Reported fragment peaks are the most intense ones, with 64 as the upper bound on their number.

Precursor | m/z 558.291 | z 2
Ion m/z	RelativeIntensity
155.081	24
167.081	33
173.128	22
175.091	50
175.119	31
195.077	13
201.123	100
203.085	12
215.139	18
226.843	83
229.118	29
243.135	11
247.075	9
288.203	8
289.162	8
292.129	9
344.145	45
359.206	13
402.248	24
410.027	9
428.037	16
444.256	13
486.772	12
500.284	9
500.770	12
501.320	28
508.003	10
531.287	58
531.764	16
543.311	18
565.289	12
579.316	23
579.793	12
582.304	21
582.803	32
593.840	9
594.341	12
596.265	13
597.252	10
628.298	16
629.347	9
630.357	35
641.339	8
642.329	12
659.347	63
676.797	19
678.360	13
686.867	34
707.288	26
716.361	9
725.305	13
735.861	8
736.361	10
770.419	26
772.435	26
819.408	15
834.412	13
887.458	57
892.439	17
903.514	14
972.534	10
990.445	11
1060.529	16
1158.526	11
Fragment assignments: y1 175.119; a2 201.123; b2 229.118; b3 344.145; y4 444.256; y9++ 500.770; y5 531.287; y6-H2O 641.339; y6 659.347; y7 772.435; y8 887.458
Possible identities:
- DIDIQSPTAR (very high)
PTMs: none | Formula: C46H78N14O18 | Calculated monoisotopic mass: 1114.5619 Da | Share of listed intensity explained: 32% | Bond coverage: 7 of 9 | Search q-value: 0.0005 | Protein match: Elongation factor P-like protein (yeiP, P0A6P0) | Protein positions: 24-33 | Measured neutral mass: 1114.567 Da | Residues the ladder does not order: P7-A9
Probable second peptide in the scan: EMAHQQIGM(+15.99)EVLNR [z=3] - y2 289.162; y3 402.248; y5 630.357; b6 725.305; y7 834.412

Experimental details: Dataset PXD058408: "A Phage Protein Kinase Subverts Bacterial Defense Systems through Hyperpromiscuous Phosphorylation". The origin of the sample is Escherichia coli. The sample: material: cells. Proteolysis was carried out with trypsin. Tandem mass spectra were obtained by HCD.